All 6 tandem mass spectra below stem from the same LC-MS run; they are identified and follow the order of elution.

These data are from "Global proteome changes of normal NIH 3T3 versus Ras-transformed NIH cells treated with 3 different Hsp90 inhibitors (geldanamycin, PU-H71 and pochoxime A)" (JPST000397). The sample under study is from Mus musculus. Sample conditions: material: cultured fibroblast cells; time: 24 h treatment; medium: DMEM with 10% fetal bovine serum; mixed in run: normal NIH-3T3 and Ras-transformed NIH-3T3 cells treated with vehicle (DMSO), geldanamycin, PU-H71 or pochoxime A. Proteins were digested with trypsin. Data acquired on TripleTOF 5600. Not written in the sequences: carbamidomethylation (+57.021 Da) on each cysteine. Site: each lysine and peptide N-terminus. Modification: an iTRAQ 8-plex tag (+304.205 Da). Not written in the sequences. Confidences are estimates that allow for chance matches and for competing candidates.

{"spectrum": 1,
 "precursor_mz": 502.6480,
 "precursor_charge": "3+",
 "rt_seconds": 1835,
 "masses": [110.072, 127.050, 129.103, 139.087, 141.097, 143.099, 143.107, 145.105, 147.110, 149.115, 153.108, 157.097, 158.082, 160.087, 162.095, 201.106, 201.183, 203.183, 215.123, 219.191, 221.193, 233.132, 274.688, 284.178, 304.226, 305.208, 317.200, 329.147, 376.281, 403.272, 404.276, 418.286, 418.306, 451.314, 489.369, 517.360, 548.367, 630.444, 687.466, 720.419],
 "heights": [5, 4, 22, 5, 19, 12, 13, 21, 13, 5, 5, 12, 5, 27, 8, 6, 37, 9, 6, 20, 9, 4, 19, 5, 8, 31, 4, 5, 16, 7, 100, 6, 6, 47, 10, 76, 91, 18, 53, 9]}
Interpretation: VLLGVGDPK
Chance of being right: 0.99
Marked peaks: [(451.314, "y1+ +K"), (548.367, "y2+ +P"), (274.688, "y2++"), (720.419, "y4+ +GD"), (404.276, "b1+ +V"), (517.360, "b2+ +L"), (630.444, "b3+ +L"), (687.466, "b4+ +G"), (376.281, "a1+"), (489.369, "a2+"), (129.103, "int GV-CO"), (157.097, "int GV"), (305.208, "intact tag")]

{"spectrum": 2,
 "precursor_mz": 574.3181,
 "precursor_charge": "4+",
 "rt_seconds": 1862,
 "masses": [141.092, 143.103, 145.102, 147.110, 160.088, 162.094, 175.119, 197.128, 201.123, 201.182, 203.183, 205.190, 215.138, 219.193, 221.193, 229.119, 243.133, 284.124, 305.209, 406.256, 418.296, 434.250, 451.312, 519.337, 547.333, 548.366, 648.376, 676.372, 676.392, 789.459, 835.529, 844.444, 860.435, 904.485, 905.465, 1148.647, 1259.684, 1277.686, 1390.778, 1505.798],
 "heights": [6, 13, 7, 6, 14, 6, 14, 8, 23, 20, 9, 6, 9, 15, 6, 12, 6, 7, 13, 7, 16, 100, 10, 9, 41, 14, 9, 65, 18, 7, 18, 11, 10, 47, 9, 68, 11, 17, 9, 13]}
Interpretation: EIEIDIEPTDKVER
Chance of being right: 0.99
Marked peaks: [(175.119, "y1+ +R"), (835.529, "y4+ +KVE"), (1148.647, "y7+ +PTD"), (1277.686, "y8+ +E"), (1390.778, "y9+ +I"), (1505.798, "y10+ +D"), (434.250, "b1+ +E"), (547.333, "b2+ +I"), (676.372, "b3+ +E"), (789.459, "b4+ +I"), (904.485, "b5+ +D"), (1259.684, "y8-H2O+"), (406.256, "a1+"), (519.337, "a2+"), (648.376, "a3+"), (215.138, "int IE-CO"), (243.133, "int IE"), (305.209, "intact tag")]

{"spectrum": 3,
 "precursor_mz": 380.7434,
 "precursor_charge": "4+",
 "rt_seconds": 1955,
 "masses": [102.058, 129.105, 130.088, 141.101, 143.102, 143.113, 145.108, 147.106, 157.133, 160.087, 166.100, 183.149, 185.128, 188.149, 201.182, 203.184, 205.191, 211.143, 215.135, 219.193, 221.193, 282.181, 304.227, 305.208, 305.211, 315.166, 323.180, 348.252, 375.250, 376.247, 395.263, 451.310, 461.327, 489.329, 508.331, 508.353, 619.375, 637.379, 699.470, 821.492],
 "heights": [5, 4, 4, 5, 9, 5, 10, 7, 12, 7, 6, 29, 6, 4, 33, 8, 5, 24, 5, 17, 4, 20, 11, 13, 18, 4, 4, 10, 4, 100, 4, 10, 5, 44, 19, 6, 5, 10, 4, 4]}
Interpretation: AIPLALEGK
Chance of being right: 0.99
Marked peaks: [(451.310, "y1+ +K"), (508.331, "y2+ +G"), (637.379, "y3+ +E"), (821.492, "y5+ +AL"), (376.247, "b1+ +A"), (489.329, "b2+ +I"), (699.470, "b4+ +PL"), (619.375, "y3-H2O+"), (348.252, "a1+"), (461.327, "a2+"), (157.133, "int LA-CO"), (183.149, "int IP-CO"), (185.128, "int LA"), (211.143, "int IP"), (282.181, "int PLA"), (395.263, "int IPLA"), (305.208, "intact tag")]

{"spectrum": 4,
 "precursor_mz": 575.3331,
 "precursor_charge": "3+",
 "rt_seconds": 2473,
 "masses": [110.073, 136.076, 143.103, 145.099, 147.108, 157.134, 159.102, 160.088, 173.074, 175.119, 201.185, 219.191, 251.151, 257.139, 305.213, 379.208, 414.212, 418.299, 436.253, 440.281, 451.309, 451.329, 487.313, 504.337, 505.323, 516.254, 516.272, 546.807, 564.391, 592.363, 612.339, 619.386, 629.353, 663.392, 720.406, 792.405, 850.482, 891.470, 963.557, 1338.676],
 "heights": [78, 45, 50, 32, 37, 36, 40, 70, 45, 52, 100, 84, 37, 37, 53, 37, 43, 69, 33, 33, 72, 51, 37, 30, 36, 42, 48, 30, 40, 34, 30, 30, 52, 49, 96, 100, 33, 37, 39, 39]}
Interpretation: LSSAGLVYLHFGR
Chance of being right: 0.90
Marked peaks: [(175.119, "y1+ +R"), (379.208, "y3+ +FG"), (516.272, "y4+ +H"), (629.353, "y5+ +L"), (792.405, "y6+ +Y"), (891.470, "y7+ +V"), (418.299, "b1+ +L"), (505.323, "b2+ +S"), (592.363, "b3+ +S"), (663.392, "b4+ +A"), (720.406, "b5+ +G"), (487.313, "b2-H2O+"), (414.212, "int YLH"), (110.073, "imm(H)"), (136.076, "imm(Y)"), (305.213, "intact tag")]

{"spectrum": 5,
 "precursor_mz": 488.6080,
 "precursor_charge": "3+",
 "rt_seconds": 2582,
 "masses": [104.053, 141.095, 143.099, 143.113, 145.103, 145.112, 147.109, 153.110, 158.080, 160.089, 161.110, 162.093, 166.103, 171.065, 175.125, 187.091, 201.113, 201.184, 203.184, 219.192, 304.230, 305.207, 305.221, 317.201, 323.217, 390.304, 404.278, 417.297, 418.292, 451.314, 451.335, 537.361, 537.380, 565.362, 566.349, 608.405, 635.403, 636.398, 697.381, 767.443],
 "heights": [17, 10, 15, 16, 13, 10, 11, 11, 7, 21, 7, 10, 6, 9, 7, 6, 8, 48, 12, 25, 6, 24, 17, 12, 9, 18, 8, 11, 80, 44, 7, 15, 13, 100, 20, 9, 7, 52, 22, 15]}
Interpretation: IFAMMDK
Chance of being right: 0.99
Marked peaks: [(451.314, "y1+ +K"), (566.349, "y2+ +D"), (697.381, "y3+ +M"), (418.292, "b1+ +I"), (565.362, "b2+ +F"), (636.398, "b3+ +A"), (767.443, "b4+ +M"), (390.304, "a1+"), (537.361, "a2+"), (608.405, "a3+"), (104.053, "imm(M)")]

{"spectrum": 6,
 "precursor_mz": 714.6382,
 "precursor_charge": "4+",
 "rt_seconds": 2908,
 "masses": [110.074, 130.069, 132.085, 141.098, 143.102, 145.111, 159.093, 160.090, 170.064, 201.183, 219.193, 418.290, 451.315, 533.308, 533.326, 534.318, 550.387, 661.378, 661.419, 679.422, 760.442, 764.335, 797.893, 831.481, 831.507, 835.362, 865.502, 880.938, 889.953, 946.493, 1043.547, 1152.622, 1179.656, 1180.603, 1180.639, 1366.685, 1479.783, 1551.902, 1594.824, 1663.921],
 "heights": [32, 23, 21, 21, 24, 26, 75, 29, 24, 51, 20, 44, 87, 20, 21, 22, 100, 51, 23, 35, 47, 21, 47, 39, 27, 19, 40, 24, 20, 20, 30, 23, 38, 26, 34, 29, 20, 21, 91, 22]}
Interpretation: IDGAVAPDHWLDPSIVWEVK
Chance of being right: 0.99
Marked peaks: [(451.315, "y1+ +K"), (550.387, "y2+ +V"), (679.422, "y3+ +E"), (865.502, "y4+ +W"), (418.290, "b1+ +I"), (533.326, "b2+ +D"), (661.378, "b4+ +GA"), (760.442, "b5+ +V"), (831.481, "b6+ +A"), (1043.547, "b8+ +PD"), (1180.639, "b9+ +H"), (1366.685, "b10+ +W"), (1479.783, "b11+ +L"), (1594.824, "b12+ +D"), (797.893, "b12++"), (889.953, "b14++ +PS"), (946.493, "b15++ +I"), (661.419, "y3-H2O+"), (880.938, "b14-H2O++"), (1152.622, "a9+"), (764.335, "int PDHWLD"), (110.074, "imm(H)"), (159.093, "imm(W)")]